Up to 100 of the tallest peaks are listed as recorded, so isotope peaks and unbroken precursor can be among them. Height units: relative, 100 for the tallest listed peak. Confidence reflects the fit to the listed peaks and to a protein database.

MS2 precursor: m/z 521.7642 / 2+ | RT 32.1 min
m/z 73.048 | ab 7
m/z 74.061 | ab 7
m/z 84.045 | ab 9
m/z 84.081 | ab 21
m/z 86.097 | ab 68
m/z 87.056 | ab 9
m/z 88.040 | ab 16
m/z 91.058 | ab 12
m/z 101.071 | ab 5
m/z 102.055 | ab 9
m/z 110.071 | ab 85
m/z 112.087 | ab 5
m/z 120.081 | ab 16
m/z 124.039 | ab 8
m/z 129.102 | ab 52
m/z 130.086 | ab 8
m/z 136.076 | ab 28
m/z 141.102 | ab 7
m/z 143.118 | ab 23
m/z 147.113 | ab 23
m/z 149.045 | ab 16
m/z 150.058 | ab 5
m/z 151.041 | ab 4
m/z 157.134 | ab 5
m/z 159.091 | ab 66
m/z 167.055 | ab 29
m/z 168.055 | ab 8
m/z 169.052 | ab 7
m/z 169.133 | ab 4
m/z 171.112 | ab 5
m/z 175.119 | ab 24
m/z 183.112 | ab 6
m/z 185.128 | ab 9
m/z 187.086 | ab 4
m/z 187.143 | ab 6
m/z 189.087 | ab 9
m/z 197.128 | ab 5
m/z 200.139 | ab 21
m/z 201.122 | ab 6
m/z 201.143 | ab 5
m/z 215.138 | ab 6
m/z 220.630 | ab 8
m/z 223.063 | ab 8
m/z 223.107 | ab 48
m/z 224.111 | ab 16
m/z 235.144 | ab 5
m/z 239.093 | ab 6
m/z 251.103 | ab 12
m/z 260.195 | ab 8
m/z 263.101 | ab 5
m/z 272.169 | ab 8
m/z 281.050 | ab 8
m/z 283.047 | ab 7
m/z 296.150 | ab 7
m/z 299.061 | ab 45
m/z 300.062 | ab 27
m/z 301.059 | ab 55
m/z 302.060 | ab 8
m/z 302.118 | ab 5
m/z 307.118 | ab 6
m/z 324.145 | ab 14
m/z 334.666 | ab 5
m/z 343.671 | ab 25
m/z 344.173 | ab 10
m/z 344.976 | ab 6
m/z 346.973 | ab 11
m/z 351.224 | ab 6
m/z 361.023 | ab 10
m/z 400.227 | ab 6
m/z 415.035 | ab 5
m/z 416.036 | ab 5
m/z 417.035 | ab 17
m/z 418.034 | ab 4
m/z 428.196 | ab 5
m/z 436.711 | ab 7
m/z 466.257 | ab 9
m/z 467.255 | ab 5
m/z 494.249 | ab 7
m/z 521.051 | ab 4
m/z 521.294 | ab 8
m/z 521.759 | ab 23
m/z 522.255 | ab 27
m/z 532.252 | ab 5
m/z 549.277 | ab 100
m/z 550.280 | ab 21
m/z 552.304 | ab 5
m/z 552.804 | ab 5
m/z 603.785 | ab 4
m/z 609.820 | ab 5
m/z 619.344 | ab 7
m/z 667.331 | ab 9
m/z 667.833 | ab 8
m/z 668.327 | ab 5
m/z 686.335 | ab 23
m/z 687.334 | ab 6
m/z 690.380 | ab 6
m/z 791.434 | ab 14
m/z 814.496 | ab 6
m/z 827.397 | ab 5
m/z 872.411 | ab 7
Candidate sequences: {"GLWHPYNR": "probable"}
Molecular formula: C49H67N15O11; Theoretical neutral mass: 1041.5144 Da; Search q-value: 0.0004; Observed mass: 1041.514 Da
Ions assigned:
immonium L/I 86.097
immonium N 87.056
immonium H 110.071
immonium R-NH3 112.087
immonium Y 136.076
a2 143.118
immonium W 159.091
b2 171.112
y1 175.119
y5^2 343.671
y5^2+i 344.173
y6-NH3^2 428.196
y6^2 436.711
a4 466.257
b4 494.249
y4-NH3 532.252
y4 549.277
y4+i 550.280
y5 686.335
y5+i 687.334
y6 872.411

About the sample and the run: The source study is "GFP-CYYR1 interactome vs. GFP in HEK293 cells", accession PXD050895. organism=Homo sapiens. Cleavage enzyme: trypsin. Recorded with HCD fragmentation (instrument: Q Exactive HF-X).